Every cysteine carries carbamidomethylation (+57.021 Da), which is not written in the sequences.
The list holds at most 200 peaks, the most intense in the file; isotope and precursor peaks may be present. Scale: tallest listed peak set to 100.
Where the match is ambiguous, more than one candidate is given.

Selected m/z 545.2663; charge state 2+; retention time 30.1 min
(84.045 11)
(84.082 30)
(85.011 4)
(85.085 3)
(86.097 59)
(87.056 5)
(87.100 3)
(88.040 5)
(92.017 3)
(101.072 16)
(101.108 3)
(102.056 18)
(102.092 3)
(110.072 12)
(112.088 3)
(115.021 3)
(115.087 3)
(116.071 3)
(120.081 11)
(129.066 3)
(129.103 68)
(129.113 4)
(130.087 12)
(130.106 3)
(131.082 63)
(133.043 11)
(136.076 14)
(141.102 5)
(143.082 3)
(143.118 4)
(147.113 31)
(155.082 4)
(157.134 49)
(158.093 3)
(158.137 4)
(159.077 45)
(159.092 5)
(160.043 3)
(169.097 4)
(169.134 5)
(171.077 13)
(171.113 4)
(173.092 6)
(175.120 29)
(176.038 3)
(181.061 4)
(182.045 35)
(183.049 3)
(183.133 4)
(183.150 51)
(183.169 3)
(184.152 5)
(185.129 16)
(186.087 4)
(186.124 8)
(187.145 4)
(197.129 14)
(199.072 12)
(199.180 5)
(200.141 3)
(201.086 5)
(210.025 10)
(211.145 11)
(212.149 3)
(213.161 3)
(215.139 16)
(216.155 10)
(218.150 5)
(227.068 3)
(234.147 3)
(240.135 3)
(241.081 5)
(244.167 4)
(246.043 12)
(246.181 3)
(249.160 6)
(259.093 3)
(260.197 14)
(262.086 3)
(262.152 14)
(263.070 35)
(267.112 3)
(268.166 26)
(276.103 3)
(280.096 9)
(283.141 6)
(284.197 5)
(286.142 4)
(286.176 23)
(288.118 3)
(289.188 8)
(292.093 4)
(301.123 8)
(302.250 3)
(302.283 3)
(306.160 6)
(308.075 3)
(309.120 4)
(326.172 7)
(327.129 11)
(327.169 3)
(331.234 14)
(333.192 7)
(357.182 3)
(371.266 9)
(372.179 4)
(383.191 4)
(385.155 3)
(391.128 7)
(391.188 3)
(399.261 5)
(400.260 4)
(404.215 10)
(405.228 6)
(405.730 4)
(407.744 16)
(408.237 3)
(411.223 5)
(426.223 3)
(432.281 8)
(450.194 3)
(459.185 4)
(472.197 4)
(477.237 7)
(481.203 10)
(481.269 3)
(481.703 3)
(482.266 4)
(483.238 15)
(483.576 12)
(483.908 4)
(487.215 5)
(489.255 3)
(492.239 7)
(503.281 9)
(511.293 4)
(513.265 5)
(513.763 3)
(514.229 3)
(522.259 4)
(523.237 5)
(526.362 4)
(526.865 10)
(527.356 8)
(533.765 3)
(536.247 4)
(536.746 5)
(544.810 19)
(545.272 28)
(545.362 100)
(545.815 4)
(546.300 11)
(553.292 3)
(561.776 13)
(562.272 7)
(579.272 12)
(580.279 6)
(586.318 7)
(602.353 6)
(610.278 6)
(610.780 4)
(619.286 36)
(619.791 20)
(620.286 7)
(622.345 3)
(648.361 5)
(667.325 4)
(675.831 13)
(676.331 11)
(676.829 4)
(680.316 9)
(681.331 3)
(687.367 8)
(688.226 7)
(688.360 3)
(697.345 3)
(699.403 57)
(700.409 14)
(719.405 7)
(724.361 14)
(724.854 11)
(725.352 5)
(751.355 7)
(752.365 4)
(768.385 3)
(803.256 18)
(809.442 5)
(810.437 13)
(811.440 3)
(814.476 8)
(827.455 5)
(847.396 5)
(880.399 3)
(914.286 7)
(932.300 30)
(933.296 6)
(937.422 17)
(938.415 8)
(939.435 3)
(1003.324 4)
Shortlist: {"DM(+15.99)QPVVDAAK": "99%"}
Chemical formula: C45H76N12O17S; Theoretical neutral mass: 1088.5172 Da; Protein match: Uncharacterized protein (Esi_0016_0019, D7FLH0); Organism: Ectocarpus siliculosus
Peak annotations: Q-NH3 immonium 84.045, K-NH3 immonium 84.082, K-NH3 immonium M+1 85.085, a1 88.040, Q immonium 101.072, K immonium 101.108, y1-H2O 129.103, y1-NH3 130.087, y1-H2O M+1 130.106, y1 147.113, b2-CH4SO 199.072, y2-H2O 200.141, y2 218.150, b2 263.070, y3 289.188, b3-CH4SO 327.129, b3 391.128, y4 404.215, y8-H2O^2 405.228, y8-H2O^2 M+1 405.730, y5 503.281, precursor-CH4SO^2 513.265, precursor-CH4SO^2 M+1 513.763, y6 602.353, y7 699.403, y7 M+1 700.409, y8-NH3 810.437, y8-NH3 M+1 811.440

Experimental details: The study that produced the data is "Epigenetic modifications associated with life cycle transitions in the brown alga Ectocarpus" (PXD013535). Organism: Ectocarpus siliculosus. Recorded for this sample: strain: Ec32; material: histones from isolated nuclei; extract: acid-extracted histones, SDS-PAGE gel band, protease digest. Digest: trypsin. Instrument: Q Exactive HF-X (fragmentation by HCD).